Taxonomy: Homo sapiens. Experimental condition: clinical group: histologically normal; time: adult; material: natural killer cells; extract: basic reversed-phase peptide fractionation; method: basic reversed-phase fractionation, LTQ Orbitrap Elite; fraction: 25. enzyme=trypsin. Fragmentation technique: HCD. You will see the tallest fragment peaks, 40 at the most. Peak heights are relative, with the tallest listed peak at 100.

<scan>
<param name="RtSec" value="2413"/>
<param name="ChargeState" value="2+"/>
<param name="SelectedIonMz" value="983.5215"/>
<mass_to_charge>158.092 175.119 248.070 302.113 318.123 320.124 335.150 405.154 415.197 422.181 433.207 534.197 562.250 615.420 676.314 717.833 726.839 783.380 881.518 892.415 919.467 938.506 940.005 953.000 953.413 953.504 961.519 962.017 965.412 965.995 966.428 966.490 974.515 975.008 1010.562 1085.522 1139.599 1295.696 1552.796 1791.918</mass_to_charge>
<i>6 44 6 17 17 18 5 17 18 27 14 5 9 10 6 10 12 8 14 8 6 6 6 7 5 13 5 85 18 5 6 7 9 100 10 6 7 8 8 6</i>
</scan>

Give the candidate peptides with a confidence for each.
{"(+43.01)-TLREQGVEEHETLLLR": "99%"}

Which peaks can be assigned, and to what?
[(975.008, "precursor-NH3(2+)"), (175.119, "y1"), (881.518, "y7"), (726.839, "b12(2+)"), (615.420, "y5"), (1010.562, "y8"), (717.833, "b12-H2O(2+)"), (974.515, "precursor-H2O(2+)"), (1552.796, "y13"), (783.380, "b13(2+)"), (1295.696, "y11"), (1139.599, "y9"), (158.092, "y1-NH3"), (1085.522, "b9"), (676.314, "b11(2+)"), (1791.918, "b15")]

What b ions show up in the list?
b9, b11, b12, b13 and b15.